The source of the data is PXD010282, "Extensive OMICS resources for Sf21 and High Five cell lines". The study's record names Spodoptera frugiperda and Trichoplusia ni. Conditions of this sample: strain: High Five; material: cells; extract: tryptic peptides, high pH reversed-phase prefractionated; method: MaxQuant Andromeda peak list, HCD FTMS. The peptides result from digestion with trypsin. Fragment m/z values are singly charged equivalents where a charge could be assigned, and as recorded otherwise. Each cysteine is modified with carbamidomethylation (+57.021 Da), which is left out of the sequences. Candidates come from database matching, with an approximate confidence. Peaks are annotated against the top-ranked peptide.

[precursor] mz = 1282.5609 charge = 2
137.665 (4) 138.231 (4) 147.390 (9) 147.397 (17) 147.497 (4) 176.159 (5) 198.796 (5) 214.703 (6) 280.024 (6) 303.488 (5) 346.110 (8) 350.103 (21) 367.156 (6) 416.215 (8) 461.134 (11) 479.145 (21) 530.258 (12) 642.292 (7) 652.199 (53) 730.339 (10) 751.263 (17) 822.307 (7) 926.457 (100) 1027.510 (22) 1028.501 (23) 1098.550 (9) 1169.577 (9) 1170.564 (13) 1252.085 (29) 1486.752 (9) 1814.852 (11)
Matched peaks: 416.22 y4 | 530.26 y5 | 730.34 y7 | 926.46 y9 | 1027.51 y10 | 1098.55 y11 | 1169.58 y12 | 652.20 b5 | 751.26 b6 | 822.31 b7
Ranking:
1) (ac)-M(ox)ESMDVAQEGTSAAATPVAENGPDK | 55%
2) (ac)-MESM(ox)DVAQEGTSAAATPVAENGPDK | 35%
These differ only in where the modification sits.
Source protein: type I protein arginine methyltransferase (LOC113492473, A0A7E5VBR4) | Residues: 1-25